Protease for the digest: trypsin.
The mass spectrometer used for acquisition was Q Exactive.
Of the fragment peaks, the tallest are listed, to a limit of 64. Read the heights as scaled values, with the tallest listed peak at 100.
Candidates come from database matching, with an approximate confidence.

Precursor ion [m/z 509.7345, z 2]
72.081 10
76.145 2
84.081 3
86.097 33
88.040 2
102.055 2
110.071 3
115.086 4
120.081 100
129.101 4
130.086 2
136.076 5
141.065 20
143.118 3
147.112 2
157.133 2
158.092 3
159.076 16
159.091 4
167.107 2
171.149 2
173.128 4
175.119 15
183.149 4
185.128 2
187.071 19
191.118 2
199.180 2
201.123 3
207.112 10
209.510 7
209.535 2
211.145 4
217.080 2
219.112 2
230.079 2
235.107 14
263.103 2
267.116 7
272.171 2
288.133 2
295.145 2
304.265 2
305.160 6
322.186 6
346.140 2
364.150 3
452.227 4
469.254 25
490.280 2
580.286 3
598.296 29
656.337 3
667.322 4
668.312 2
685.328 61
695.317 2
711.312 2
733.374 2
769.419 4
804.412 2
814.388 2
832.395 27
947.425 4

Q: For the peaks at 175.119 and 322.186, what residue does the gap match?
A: The difference is 147.067, which corresponds to phenylalanine (F), residue mass 147.068.

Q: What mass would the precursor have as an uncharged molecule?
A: 1017.454 Da, found by subtracting 1.00728 from the m/z and multiplying the difference by 2.

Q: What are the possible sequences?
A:
* ADFSEFFR 99%

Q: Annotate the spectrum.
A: imm(D) at 88.040, imm(E) at 102.055, imm(F) at 120.081, y1-NH3 at 158.092, a2 at 159.076, y1 at 175.119, b2 at 187.071, int FS-CO at 207.112, int SE at 217.080, int FS at 235.107, int DF at 263.103, int FF at 295.145, y2-NH3 at 305.160, y2 at 322.186, int FSE-H2O at 346.140, int FSE at 364.150, y3-NH3 at 452.227, y3 at 469.254, y4-H2O at 580.286, y4 at 598.296, y5-H2O at 667.322, y5 at 685.328, y6-H2O at 814.388, y6 at 832.395, y7 at 947.425

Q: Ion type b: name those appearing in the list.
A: b2.

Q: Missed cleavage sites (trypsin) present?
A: Zero missed sites.